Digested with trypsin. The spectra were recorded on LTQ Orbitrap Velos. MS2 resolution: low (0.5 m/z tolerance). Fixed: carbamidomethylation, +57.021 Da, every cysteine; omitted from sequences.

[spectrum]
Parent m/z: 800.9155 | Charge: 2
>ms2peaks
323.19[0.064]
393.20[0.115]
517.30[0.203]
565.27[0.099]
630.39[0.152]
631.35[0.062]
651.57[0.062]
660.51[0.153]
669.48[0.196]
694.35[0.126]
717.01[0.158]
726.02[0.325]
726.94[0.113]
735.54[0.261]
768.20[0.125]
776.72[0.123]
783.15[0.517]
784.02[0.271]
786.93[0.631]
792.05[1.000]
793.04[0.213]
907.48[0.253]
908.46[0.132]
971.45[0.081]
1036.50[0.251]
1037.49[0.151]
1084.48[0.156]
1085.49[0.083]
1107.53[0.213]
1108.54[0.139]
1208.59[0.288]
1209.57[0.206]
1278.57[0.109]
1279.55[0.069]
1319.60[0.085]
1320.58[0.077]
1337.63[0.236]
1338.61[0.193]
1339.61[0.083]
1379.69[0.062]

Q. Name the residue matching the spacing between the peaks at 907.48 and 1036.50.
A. gap=129.02; residue=glutamate (E); residue mass=129.04

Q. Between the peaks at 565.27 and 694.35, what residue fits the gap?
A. The residue mass of glutamate (E) is 129.04, which matches the gap of 129.08.

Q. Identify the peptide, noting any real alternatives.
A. MK[Label:2H(4)]ETAENYLGHTAK[Label:2H(4)] (prob. 99%)

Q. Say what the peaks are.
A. 323.19 y3, 393.20 b3, 517.30 y5, 565.27 b5, 630.39 y6, 631.35 y6 iso1, 660.51 y12-H2O++, 669.48 y12++, 694.35 b6, 726.02 b13++, 735.54 y13++, 792.05 prec-H2O++, 907.48 y8, 908.46 y8 iso1, 971.45 b8, 1036.50 y9, 1037.49 y9 iso1, 1084.48 b9, 1085.49 b9 iso1, 1107.53 y10, 1108.54 y10 iso1, 1208.59 y11, 1209.57 y11 iso1, 1278.57 b11, 1279.55 b11 iso1, 1319.60 y12-H2O, 1337.63 y12, 1338.61 y12 iso1, 1379.69 b12

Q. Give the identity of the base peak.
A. The ion prec-H2O++ accounts for m/z 792.05: the whole peptide after loss of water.